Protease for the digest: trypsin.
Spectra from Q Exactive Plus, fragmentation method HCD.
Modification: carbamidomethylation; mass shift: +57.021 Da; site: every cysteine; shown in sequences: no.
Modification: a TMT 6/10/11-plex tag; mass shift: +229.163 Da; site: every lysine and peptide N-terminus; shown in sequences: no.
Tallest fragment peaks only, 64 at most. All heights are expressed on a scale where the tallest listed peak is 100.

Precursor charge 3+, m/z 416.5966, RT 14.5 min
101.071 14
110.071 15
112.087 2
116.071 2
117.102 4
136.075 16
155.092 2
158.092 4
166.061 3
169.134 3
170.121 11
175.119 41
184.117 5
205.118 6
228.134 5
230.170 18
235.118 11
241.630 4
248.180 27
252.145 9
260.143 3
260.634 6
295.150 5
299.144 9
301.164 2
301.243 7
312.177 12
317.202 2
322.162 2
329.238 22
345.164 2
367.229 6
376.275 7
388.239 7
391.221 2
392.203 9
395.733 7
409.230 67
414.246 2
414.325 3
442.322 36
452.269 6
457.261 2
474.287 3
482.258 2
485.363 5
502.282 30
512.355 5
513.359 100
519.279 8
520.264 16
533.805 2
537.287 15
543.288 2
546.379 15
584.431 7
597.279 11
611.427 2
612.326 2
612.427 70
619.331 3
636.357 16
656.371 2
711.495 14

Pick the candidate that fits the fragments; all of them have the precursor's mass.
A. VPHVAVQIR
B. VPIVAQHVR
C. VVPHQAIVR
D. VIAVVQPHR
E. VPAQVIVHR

D; VIAVVQPHR. For the b and y ions, the match counts are 3 for A, 2 for B, 2 for C, 11 for D and 3 for E.

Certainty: 0.99
Peak annotations:
101.071	immonium Q
110.071	immonium H
112.087	immonium R-NH3
158.092	y1-NH3
175.119	y1
205.118	y3 2+
228.134	internal VQ
230.170	whole tag
235.118	internal PH
260.634	y4-NH3 2+
295.150	y2-NH3
301.243	a1
312.177	y2
329.238	b1
391.221	y3-H2O
392.203	y3-NH3
409.230	y3
414.325	a2
442.322	b2
485.363	a3
513.359	b3
519.279	y4-H2O
520.264	y4-NH3
537.287	y4
584.431	a4
612.427	b4
619.331	y5-NH3
636.357	y5
711.495	b5